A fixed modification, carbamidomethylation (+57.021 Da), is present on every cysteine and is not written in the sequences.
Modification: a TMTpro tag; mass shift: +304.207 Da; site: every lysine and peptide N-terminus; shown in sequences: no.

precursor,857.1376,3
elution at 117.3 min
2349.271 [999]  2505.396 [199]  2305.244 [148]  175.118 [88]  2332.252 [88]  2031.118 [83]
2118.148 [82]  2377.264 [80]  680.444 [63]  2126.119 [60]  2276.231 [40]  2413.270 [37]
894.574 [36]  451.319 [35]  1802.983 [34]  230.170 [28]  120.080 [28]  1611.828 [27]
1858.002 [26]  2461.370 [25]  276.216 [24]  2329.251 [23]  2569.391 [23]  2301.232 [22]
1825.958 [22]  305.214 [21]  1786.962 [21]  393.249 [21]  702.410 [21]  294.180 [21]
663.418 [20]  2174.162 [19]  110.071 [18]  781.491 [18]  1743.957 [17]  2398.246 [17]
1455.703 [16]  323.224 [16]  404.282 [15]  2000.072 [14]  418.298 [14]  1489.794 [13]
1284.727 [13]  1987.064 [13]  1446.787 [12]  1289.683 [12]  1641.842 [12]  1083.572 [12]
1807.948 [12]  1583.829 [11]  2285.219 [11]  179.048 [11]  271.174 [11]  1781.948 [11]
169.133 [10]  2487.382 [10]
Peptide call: M[+15.9949]SVQPTVSLGGFEITPPVVLR and a sodium ion in place of a proton (+21.982 Da), position not fixed by the fragments [0.40]
Observed mass: 2568.391 Da
Fragment ions:
mz,ion
175.118,y1
2031.118,y19
2118.148,y20
2377.264,b20-18
680.444,y6
894.574,y8
120.080,imm F
1611.828,b13-64
2569.391,precursor
1825.958,b15-64
305.214,whole tag
1786.962,y17-17
702.410,b4-64
663.418,y6-17
781.491,y7
1489.794,y14-17
1289.683,y12-17
271.174,y2-17

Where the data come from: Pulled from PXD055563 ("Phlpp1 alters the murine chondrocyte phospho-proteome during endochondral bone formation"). Sample origin: Mus musculus. The sample: material: chondrocytes; extract: total protein (unenriched); fraction: 11. The digesting enzyme was trypsin. Measurements were performed with Orbitrap Fusion Lumos as the instrument.